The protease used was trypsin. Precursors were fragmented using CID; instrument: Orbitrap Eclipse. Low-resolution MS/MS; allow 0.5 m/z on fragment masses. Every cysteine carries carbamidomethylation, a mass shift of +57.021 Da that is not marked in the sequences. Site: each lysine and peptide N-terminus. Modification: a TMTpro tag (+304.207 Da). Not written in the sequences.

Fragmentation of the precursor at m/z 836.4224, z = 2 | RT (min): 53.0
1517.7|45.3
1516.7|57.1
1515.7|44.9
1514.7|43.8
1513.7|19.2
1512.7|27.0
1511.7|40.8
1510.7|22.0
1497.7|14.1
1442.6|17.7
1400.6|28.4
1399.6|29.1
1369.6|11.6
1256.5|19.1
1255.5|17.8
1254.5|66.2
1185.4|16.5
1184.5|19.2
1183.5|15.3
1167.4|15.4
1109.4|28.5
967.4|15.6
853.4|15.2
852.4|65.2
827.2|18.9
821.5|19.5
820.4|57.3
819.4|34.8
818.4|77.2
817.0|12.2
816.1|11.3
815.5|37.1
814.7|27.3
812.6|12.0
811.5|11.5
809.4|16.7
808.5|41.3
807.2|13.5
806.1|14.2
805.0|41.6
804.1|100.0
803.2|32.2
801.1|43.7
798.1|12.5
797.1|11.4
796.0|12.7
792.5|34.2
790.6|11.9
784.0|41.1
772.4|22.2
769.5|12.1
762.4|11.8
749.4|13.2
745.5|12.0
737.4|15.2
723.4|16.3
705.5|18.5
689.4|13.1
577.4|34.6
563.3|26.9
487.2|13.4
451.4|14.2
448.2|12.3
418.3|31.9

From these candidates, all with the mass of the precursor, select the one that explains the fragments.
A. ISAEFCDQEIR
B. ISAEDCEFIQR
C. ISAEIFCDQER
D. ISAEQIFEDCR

It is B, ISAEDCEFIQR.

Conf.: 0.99
Fragment matches: y4 = 563.3; y6 = 852.4; y7 = 967.4; y9 = 1167.4; y10 = 1254.5; b1 = 418.3; b4 = 705.5; b5 = 820.4; b7 = 1109.4; b8 = 1256.5; b9 = 1369.6; b10 = 1497.7; b5 13C = 821.5; y6 13C = 853.4; y10 13C = 1255.5